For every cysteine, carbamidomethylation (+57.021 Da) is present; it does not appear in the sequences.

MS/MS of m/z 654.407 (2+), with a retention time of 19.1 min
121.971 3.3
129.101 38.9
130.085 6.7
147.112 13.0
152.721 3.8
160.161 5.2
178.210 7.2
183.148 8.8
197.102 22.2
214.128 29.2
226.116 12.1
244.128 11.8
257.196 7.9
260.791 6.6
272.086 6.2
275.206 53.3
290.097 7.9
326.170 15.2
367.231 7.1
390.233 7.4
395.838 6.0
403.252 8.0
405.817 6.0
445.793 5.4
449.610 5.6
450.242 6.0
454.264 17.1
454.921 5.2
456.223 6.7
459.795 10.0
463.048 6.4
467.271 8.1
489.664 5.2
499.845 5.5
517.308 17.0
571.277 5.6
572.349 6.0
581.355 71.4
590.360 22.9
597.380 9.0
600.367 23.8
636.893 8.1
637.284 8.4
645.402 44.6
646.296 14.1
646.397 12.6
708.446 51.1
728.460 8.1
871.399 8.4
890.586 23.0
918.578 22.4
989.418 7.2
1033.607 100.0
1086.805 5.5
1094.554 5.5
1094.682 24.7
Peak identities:
129.101,y1-H2O
130.085,y1-NH3
147.112,y1
197.102,b2-NH3
214.128,b2
244.128,internal DK
257.196,y2-H2O
275.206,y2
326.170,internal PID
367.231,internal PGVI
390.233,y3
403.252,b8^2
450.242,b5-NH3
454.264,internal KPID
459.795,b9^2
467.271,b5
517.308,b10^2
572.349,b11-H2O^2
581.355,b11^2
600.367,y5
645.402,precursor-H2O^2
708.446,b7
728.460,y6
890.586,a9
918.578,b9
1033.607,b10
1094.682,y10
Likeliest peptide: GRPGVIKPIDKK, probability 99%
Modified residues: none
Elemental formula: C59H106N18O15
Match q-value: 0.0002
Organism: Flavobacterium johnsoniae
Residues whose order the peaks leave open: G1-R2, P3-V5

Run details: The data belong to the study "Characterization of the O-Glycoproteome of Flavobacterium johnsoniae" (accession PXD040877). The origin of the sample is Flavobacterium johnsoniae UW101. Sample details: strain: UW101; material: soluble fraction; extract: SDS-PAGE gel bands, trypsin digest. Protein cleavage by trypsin. Instrument = Orbitrap Fusion Lumos.